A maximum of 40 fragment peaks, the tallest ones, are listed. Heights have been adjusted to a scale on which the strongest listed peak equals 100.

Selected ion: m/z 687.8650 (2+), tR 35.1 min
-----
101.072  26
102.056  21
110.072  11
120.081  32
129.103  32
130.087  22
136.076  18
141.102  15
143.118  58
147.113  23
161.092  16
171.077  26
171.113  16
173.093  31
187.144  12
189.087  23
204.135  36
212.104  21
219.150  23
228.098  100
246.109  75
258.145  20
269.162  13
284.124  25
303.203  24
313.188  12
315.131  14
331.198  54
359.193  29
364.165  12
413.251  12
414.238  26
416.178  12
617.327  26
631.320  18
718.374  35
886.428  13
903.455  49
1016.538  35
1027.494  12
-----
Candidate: none found

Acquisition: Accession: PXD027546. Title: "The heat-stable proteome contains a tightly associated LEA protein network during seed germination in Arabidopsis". Organism: Arabidopsis thaliana. Heat-stable protein fraction (95 °C, 10 min); filter-aided urea digestion with trypsin/Lys-C; C18 desalting; nanoLC on a PepMap C18 25 cm column with a 120 min gradient; Q Exactive HF, data-dependent top-10 positive-mode acquisition. Sample conditions: strain: Col-0; genotype: wild type; extract: heat-stable protein fraction. The digest was prepared with trypsin. Measured on Q Exactive HF (HCD).